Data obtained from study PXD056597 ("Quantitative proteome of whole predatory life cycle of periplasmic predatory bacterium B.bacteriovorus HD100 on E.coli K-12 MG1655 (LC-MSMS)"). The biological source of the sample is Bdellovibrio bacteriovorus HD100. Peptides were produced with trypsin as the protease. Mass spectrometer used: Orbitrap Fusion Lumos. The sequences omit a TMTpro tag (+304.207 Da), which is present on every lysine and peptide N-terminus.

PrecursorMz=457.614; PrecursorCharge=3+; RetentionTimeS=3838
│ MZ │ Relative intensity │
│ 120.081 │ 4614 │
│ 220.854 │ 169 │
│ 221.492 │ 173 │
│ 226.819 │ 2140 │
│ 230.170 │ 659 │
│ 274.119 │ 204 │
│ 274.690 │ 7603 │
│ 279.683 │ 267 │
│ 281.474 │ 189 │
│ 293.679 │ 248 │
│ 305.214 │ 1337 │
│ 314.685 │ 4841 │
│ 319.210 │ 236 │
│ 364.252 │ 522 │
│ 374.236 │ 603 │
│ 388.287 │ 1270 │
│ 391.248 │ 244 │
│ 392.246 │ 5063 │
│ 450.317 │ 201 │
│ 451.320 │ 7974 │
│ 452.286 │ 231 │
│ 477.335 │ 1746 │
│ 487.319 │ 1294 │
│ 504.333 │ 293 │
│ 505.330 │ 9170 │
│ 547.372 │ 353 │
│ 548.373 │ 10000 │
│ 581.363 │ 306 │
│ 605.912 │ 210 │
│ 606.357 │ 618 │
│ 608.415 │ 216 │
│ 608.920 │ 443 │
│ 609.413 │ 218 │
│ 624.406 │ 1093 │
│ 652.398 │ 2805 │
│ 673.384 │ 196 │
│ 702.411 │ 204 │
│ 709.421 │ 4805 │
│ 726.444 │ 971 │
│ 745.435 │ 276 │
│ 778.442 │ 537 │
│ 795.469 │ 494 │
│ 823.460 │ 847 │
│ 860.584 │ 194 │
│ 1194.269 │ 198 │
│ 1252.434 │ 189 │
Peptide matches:
1. SLFGNPK (prob. 95%)
Modified residues: only the fixed ones | Theoretical neutral mass: 1369.8215 Da | Share of listed intensity explained: 78% | Bond coverage: 6 of 6 | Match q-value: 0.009 | Source protein: Microtubule binding protein (Bd1167, Q6MNS1) | Protein positions: 398-404 | Species: Bdellovibrio bacteriovorus | Residues whose order the peaks leave open: none
What each peak is:
- immonium F, 120.081
- y2²⁺, 274.690
- cleaved tag, 305.214
- a1, 364.252
- b1, 392.246
- y1, 451.320
- a2, 477.335
- b2-H2O, 487.319
- b2, 505.330
- y2, 548.373
- a3, 624.406
- b3, 652.398
- y4-NH3, 702.411
- b4, 709.421
- a5, 795.469
- b5, 823.460